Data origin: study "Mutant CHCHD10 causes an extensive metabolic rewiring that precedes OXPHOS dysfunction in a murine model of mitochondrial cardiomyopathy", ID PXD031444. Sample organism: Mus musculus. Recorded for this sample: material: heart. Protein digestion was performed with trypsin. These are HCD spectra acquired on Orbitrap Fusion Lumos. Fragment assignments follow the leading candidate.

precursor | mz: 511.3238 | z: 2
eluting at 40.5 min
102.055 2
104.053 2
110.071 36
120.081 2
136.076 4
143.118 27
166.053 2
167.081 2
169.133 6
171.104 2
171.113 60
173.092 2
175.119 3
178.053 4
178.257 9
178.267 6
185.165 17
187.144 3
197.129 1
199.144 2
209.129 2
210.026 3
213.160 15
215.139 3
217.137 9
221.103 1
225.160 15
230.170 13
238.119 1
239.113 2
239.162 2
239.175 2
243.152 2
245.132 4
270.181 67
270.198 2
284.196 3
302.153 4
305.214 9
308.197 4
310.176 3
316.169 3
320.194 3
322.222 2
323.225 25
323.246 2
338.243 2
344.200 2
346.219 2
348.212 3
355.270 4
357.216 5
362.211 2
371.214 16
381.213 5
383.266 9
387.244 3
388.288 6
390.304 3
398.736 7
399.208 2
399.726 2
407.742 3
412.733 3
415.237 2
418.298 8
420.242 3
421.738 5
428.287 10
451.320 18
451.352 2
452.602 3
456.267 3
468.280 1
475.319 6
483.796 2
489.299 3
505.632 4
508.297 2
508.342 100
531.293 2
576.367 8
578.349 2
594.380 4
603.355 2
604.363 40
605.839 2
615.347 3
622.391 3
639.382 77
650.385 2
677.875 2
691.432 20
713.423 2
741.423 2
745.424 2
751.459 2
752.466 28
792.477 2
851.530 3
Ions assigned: 451.320 = y1 +K(+304.21); 508.342 = y2 +G; 639.382 = y3 +M; 752.466 = y4 +L; 851.530 = y5 +V; 171.113 = b2 +AV; 270.181 = b3 +V; 383.266 = b4 +L; 143.118 = a2; 355.270 = a4; 185.165 = int(VL-CO); 199.144 = int(VV); 213.160 = int(VL); 217.137 = int(LM-CO); 245.132 = int(LM); 302.153 = int(LMG); 344.200 = int(VLM); 104.053 = immonium M; 305.214 = whole tag
Peptide matches:
1. AVVLMGK(+304.21) (probable)
Modifications: a TMTpro tag on K7; Molecular formula: C40[13C]7H85N9[15N]2O11S; Precursor error: +0.4 ppm; Backbone bonds with an ion: 5 of 6; Species: Mus musculus; Residues the ladder does not order: A1-V2